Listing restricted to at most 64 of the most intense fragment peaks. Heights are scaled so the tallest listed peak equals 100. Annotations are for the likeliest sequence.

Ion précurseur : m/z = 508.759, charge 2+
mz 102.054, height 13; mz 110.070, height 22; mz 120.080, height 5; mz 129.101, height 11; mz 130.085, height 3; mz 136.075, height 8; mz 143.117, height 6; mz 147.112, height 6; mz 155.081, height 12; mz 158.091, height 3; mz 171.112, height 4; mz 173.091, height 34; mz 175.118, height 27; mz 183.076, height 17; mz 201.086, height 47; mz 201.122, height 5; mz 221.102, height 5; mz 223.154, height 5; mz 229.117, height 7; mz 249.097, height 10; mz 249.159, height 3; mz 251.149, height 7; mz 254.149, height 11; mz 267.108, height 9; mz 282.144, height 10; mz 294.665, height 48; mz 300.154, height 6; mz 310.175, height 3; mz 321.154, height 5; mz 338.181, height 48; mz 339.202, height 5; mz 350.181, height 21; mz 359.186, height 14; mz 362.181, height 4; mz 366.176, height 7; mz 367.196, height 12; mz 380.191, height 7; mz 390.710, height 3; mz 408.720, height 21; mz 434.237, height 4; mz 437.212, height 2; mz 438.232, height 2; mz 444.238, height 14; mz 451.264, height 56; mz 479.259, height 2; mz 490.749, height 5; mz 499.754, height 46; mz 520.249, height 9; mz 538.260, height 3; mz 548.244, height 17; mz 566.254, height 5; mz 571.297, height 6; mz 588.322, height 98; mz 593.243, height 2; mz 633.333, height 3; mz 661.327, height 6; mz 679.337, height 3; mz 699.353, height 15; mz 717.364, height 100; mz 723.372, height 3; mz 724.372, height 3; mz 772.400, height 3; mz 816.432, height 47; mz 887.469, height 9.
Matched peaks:
102.05	a(1)
110.07	imm H
136.08	imm Y
143.12	internal-AV-CO
158.09	y(1)-NH3
171.11	internal-AV
173.09	a(2)
175.12	y(1)
183.08	b(2)-H2O
201.09	b(2)
201.12	internal-VE-CO
223.15	internal-HI-CO
229.12	internal-VE
249.10	internal-EH-H2O
251.15	internal-HI
267.11	internal-EH
282.14	b(3)-H2O
294.67	y(4)++
300.15	b(3)
321.15	y(2)-NH3
338.18	y(2)
350.18	y(5)-H2O++
359.19	y(5)++
362.18	internal-EHI-H2O
366.18	internal-VEH
380.19	internal-EHI
408.72	y(6)++
434.24	y(3)-NH3
437.21	internal-AVEH
444.24	y(7)++
451.26	y(3)
479.26	internal-VEHI
499.75	parent-H2O++
538.26	a(5)
548.24	b(5)-H2O
566.25	b(5)
571.30	y(4)-NH3
588.32	y(4)
661.33	b(6)-H2O
679.34	b(6)
699.35	y(5)-H2O
717.36	y(5)
816.43	y(6)
887.47	y(7)
Possible peptides:
* EAVEHIYR	firm
Share of listed intensity explained: 89%
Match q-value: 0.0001
Protein: DNA-directed RNA polymerase subunit beta (rpoB, A5FIJ3)
Residues: 321-328
Measured neutral mass: 1015.503 Da

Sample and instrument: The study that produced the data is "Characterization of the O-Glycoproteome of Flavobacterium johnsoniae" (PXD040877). Material from Flavobacterium johnsoniae UW101 was analysed. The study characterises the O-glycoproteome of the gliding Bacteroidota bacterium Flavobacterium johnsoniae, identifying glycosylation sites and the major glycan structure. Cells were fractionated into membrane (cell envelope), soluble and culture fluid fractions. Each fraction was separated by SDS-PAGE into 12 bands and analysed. The sample: strain: UW101; material: soluble fraction; extract: SDS-PAGE gel bands, trypsin digest. Peptides were produced with trypsin as the protease. The experiment used Orbitrap Fusion Lumos as its mass spectrometer.